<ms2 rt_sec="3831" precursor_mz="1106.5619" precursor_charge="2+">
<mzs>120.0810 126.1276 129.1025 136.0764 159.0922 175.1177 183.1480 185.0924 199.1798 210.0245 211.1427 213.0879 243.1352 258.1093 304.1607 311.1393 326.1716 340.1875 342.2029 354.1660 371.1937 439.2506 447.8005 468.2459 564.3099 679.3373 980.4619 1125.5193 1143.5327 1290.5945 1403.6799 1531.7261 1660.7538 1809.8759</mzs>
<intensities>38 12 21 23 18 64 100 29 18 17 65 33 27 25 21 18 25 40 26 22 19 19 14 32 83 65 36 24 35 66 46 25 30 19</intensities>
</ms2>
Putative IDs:
* LLDPIEQIFYSVDDLFER (confidence 0.99)
Chemical formula: C103H154N22O32 | Monoisotopic mass: 2211.1100 Da | Matched intensity: 85% | Bonds covered: 12 of 17 | Residues whose order the peaks leave open: L1-D3, S11-D13, L15-F16
Fragment matches: int. PI-28 at 183.1480; y4 at 564.3099; y10 at 1290.5945; int. PI at 211.1427; y5 at 679.3373; y1 at 175.1177; y11 at 1403.6799; int. PIE at 340.1875; Imm-F at 120.0810; y8 at 980.4619; y9 at 1143.5327; int. DP at 213.0879; int. PIEQ at 468.2459; y13 at 1660.7538; int. DP-28 at 185.0924; b3 at 342.2029; y12 at 1531.7261; int. EQ at 258.1093; int. LDP at 326.1716; y9-18 at 1125.5193; Imm-Y at 136.0764; y2 at 304.1607; b4 at 439.2506; int. FY at 311.1393; a2 at 199.1798

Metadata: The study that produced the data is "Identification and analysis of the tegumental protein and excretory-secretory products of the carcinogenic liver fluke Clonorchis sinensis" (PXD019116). Organisms in this study: Rattus norvegicus and Clonorchis sinensis. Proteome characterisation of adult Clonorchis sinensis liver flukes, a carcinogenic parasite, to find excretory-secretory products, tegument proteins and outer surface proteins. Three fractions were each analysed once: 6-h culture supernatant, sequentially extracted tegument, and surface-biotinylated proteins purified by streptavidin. The sample: time: adult stage. Digest: trypsin. Spectrometer: LTQ Orbitrap Elite.